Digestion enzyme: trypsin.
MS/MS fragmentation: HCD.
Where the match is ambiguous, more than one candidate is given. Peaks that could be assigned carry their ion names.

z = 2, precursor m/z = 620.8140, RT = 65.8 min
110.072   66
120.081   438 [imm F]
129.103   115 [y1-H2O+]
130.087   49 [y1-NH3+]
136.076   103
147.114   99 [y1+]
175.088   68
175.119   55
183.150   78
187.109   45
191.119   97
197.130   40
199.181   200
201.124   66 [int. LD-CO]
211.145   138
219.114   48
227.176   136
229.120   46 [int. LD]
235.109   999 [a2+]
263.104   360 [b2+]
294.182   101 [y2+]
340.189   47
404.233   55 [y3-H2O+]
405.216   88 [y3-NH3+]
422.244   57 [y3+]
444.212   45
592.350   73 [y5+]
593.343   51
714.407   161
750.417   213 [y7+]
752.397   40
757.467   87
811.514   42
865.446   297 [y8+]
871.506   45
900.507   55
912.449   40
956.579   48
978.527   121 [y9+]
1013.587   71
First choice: DFLDGTGLQFK (0.99)
PTMs: none
Molecular formula: C57H85N13O18
Calculated monoisotopic mass: 1239.6136 Da
Explained intensity: 64%
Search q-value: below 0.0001
Observed mass: 1239.613 Da